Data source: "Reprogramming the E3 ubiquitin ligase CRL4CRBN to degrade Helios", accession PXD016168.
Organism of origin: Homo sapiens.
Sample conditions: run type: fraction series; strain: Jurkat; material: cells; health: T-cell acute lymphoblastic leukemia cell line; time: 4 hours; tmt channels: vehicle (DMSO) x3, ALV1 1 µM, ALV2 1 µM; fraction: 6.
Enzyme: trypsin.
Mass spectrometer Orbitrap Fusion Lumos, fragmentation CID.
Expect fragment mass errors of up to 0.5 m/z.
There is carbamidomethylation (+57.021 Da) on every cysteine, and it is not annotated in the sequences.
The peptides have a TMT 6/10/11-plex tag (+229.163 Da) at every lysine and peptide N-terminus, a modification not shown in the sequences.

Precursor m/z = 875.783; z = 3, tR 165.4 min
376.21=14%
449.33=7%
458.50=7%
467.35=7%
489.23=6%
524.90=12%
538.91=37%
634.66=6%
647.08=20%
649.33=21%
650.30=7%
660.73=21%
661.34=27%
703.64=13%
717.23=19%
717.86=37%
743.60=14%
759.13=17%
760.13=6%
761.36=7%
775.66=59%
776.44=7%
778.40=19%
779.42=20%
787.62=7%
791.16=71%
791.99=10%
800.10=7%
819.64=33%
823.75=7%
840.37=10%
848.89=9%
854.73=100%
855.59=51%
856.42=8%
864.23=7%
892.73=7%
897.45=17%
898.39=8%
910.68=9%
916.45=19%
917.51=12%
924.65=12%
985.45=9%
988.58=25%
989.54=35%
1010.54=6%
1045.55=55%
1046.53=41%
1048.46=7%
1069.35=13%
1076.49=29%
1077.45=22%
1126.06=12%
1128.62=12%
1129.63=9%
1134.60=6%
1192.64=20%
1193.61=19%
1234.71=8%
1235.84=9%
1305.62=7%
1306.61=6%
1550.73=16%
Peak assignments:
m/z 376.21: y1 +K
m/z 489.23: y2 +L
m/z 649.33: y3 +C
m/z 778.40: y4 +E
m/z 988.58: y6 +PI
m/z 1045.55: y7 +G
m/z 1192.64: y8 +M(ox)
m/z 1305.62: y9 +L
m/z 775.66: y11^2 +PF
m/z 779.42: b5
m/z 916.45: b6 +H
m/z 1076.49: b7 +C
m/z 538.91: b7^2
m/z 660.73: b9^2 +PF
m/z 717.86: b10^2 +L
m/z 791.16: b11^2 +M(ox)
m/z 819.64: b12^2 +G
m/z 924.65: b14^2 +PI
m/z 1069.35: b16^2 +EC
m/z 1048.46: a7
m/z 650.30: y3 iso1
m/z 917.51: b6 iso1
m/z 1046.53: y7 iso1
m/z 1077.45: b7 iso1
m/z 1193.61: y8 iso1
m/z 1306.61: y9 iso1
Interpretation: EVFSSHCPFLM(ox)GPIECLK
Probability correct: 0.99
Other possibilities: -
Elemental formula: C112[13C]8H187N25[15N]2O32S3
Calculated monoisotopic mass: 2624.3207 Da
Matched intensity: 54%
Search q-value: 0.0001
Organism: Homo sapiens
Neutral mass: 2624.327 Da
Order not shown by the fragments: E1-S5, P8-F9, P13-I14